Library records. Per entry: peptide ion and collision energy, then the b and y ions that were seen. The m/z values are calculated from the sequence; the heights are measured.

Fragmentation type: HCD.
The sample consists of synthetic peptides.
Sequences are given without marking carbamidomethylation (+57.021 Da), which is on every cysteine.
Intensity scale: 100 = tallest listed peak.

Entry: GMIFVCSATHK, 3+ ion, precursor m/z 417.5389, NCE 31
> 147.11  36 [y(1)]
> 189.07  40 [b(2)]
> 284.17  32 [y(2)]
> 302.15  9 [b(3)]
> 352.16  26 [y(6)++]
> 385.22  12 [y(3)]
> 401.70  29 [y(7)++]
> 456.26  8 [y(4)]
> 475.23  63 [y(8)++]
> 531.77  53 [y(9)++]
> 543.29  38 [y(5)]
> 548.29  2 [b(5)]
> 597.29  1 [y(10)++]
> 703.32  100 [y(6)]
> 802.39  66 [y(7)]
> 949.46  21 [y(8)]

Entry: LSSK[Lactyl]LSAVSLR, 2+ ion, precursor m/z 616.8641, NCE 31
> 175.12  17 [y(1)]
> 201.12  24 [b(2)]
> 288.16  26 [b(3)]
> 288.20  5 [y(2)]
> 375.24  22 [y(3)]
> 380.22  1 [b(7)++]
> 473.29  3 [y(8)++]
> 474.30  11 [y(4)]
> 488.27  11 [b(4)]
> 516.81  5 [y(9)++]
> 545.34  24 [y(5)]
> 560.32  1 [y(10)++]
> 601.36  1 [b(5)]
> 632.37  100 [y(6)]
> 688.39  1 [b(6)]
> 745.46  75 [y(7)]
> 858.49  1 [b(8)]
> 945.57  13 [y(8)]
> 1032.60  24 [y(9)]
> 1119.64  15 [y(10)]

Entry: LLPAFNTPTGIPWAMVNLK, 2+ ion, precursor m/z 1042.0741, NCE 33
> 147.11  15 [y(1)]
> 227.18  16 [b(2)]
> 260.20  13 [y(2)]
> 324.23  5 [b(3)]
> 374.24  30 [y(3)]
> 473.31  16 [y(4)]
> 604.35  21 [y(5)]
> 675.39  19 [y(6)]
> 861.47  10 [y(7)]
> 958.52  100 [y(8)]
> 1012.55  5 [b(10)]
> 1128.62  10 [y(10)]
> 1326.72  50 [y(12)]
> 1427.77  8 [y(13)]
> 1688.88  5 [y(15)]

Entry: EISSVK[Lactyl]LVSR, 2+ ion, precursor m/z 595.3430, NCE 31
> 175.12  25 [y(1)]
> 243.13  27 [b(2)]
> 262.15  38 [y(2)]
> 330.17  7 [b(3)]
> 337.71  6 [y(5)++]
> 358.69  1 [b(6)++]
> 361.22  34 [y(3)]
> 387.25  15 [y(6)++]
> 417.20  2 [b(4)]
> 430.76  2 [y(7)++]
> 474.30  56 [y(4)]
> 530.82  1 [y(9)++]
> 674.42  82 [y(5)]
> 716.38  1 [b(6)]
> 773.49  28 [y(6)]
> 829.47  1 [b(7)]
> 860.52  37 [y(7)]
> 928.53  1 [b(8)]
> 947.55  100 [y(8)]
> 1060.64  1 [y(9)]

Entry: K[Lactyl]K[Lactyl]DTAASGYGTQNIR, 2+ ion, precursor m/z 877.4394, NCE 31
> 175.12  44 [y(1)]
> 288.20  11 [y(2)]
> 401.24  100 [b(2)]
> 402.25  29 [y(3)]
> 498.25  9 [y(9)++]
> 516.27  60 [b(3)]
> 530.30  10 [y(4)]
> 562.27  1 [b(10)++]
> 617.31  21 [b(4)]
> 631.35  11 [y(5)]
> 677.32  1 [y(13)++]
> 688.37  73 [y(6)]
> 759.39  13 [b(6)]
> 777.38  1 [y(14)++]
> 790.38  1 [b(14)++]
> 846.42  13 [b(7)]
> 851.44  24 [y(7)]
> 903.44  1 [b(8)]
> 908.46  54 [y(8)]
> 995.49  87 [y(9)]
> 1066.51  98 [b(9)]
> 1066.53  98 [y(10)]
> 1137.56  51 [y(11)]
> 1238.61  41 [y(12)]
> 1353.64  91 [y(13)]
> 1553.76  8 [y(14)]
> 1579.76  1 [b(14)]

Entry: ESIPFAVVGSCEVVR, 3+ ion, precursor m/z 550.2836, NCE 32
> 175.12  27 [y(1)]
> 217.08  9 [b(2)]
> 274.19  13 [y(2)]
> 330.17  2 [b(3)]
> 331.67  9 [y(5)++]
> 373.26  16 [y(3)]
> 375.18  9 [y(6)++]
> 403.69  1 [y(7)++]
> 427.22  12 [b(4)]
> 453.23  3 [y(8)++]
> 502.30  25 [y(4)]
> 502.76  2 [y(9)++]
> 574.29  6 [b(5)]
> 645.32  13 [b(6)]
> 660.34  7 [y(12)++]
> 662.33  21 [y(5)]
> 744.39  6 [b(7)]
> 749.36  27 [y(6)]
> 806.38  100 [y(7)]
> 843.46  1 [b(8)]
> 905.45  38 [y(8)]
> 1004.52  7 [y(9)]
> 1075.56  2 [y(10)]
> 1222.62  3 [y(11)]
> 1276.59  1 [b(12)]

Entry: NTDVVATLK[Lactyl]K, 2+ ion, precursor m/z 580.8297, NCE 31
> 147.11  24 [y(1)]
> 216.10  100 [b(2)]
> 331.12  49 [b(3)]
> 347.23  54 [y(2)]
> 430.19  25 [b(4)]
> 460.31  18 [y(3)]
> 529.26  4 [b(5)]
> 561.36  22 [y(4)]
> 600.30  2 [b(6)]
> 632.40  61 [y(5)]
> 701.35  2 [b(7)]
> 731.47  92 [y(6)]
> 814.43  1 [b(8)]
> 830.53  26 [y(7)]
> 945.56  49 [y(8)]
> 1046.61  1 [y(9)]

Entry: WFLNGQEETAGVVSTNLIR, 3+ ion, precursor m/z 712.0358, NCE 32
> 175.12  54 [y(1)]
> 288.20  37 [y(2)]
> 334.15  22 [b(2)]
> 401.29  5 [y(3)]
> 447.24  25 [b(3)]
> 451.28  16 [y(8)++]
> 515.33  21 [y(4)]
> 616.38  55 [y(5)]
> 703.41  100 [y(6)]
> 802.48  69 [y(7)]
> 844.43  20 [y(16)++]
> 875.40  11 [b(7)]
> 900.98  18 [y(17)++]
> 901.55  19 [y(8)]
> 958.57  70 [y(9)]
> 1004.45  8 [b(8)]
> 1029.61  8 [y(10)]
> 1233.55  4 [b(11)]
> 1259.70  3 [y(12)]